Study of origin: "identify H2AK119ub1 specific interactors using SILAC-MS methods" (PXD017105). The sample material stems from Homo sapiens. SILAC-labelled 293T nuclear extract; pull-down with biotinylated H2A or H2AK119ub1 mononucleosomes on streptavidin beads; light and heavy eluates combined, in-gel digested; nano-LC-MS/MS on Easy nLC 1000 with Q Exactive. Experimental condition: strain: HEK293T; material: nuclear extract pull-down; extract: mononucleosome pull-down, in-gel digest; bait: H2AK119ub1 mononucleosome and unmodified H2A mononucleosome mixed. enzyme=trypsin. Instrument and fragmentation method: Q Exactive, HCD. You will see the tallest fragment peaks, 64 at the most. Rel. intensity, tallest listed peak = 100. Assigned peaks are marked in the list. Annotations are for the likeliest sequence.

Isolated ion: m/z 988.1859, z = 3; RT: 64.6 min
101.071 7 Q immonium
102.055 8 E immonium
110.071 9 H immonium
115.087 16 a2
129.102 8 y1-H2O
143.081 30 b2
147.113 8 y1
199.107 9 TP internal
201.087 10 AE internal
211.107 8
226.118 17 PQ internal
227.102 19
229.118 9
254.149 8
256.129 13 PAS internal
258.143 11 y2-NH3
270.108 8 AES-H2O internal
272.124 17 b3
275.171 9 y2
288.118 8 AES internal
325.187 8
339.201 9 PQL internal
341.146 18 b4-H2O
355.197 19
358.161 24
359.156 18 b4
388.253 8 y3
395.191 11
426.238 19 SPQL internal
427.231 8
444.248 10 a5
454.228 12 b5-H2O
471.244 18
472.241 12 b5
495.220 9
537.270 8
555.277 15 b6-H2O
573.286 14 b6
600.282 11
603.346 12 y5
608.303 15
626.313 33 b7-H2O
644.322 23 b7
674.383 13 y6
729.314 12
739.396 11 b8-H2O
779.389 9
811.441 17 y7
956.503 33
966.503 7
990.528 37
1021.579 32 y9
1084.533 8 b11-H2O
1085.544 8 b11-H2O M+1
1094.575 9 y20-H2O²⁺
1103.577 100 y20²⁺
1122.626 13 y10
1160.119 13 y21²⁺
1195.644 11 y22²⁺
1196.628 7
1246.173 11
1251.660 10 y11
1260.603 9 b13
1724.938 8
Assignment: AAESLTAIPEPASPQLLETPIHASQIQK plus a sodium ion in place of a proton (+21.982 Da), site not determined
Confidence: 90%
Other possibilities: none close
From protein: Mediator of DNA damage checkpoint protein 1 (MDC1, Q14676)
Residues: 1763-1790
Observed mass: 2961.536 Da